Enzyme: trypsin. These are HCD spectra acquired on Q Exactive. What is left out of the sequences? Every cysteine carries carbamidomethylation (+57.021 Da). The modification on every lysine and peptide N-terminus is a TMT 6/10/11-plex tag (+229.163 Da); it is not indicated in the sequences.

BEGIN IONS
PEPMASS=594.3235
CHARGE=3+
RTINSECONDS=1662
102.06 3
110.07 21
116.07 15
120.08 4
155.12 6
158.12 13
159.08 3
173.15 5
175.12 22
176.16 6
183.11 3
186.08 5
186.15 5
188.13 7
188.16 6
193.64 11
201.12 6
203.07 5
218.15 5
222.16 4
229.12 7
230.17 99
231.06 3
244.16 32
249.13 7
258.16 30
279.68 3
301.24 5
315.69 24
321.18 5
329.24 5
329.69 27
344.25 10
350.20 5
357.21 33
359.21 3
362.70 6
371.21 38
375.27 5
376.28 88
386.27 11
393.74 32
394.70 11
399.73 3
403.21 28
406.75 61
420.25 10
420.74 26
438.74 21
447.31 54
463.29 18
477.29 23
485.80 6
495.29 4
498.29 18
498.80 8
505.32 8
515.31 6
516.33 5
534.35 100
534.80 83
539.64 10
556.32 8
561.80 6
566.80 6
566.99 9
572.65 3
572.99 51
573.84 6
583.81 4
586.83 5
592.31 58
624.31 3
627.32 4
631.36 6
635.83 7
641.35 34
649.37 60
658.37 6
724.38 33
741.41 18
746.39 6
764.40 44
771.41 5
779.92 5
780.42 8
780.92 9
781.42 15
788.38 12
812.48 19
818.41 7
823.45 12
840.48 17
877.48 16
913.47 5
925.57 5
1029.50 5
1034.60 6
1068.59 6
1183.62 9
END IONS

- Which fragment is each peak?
  102.06 → immonium E
193.64 → b1++
230.17 → cleaved tag
258.16 → b2++
321.18 → b3-NH3++
329.69 → b3++
376.28 → y1
386.27 → b1
394.70 → b4-NH3++
403.21 → b4++
447.31 → y2
498.29 → b2-NH3
515.31 → b2
516.33 → y3-H2O
534.35 → y3
566.80 → b7++
572.99 → parent-CH4SO+++
624.31 → b8++
631.36 → y4-H2O
641.35 → b3-NH3
649.37 → y4
658.37 → b3
741.41 → b4-CH4SO
746.39 → y5-H2O
764.40 → y5
788.38 → b4-NH3
840.48 → b5-CH4SO
877.48 → y6
1068.59 → b7-CH4SO
1183.62 → b8-CH4SO

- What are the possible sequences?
  REE[Methyl]M[Oxidation]VLDDSAK
Confidence: fairly confident, 90%

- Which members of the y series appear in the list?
  y1, y2, y3, y4, y5 and y6.

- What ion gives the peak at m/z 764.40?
  m/z 764.40, ion y5, the last 5 residues (DDSAK), charge 1+.

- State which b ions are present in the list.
  b1, b2, b3, b4, b7 and b8.

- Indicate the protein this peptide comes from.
  Sarcoplasmic/endoplasmic reticulum calcium ATPase 1 (Atp2a1, Q8R429), residues 573 to 583.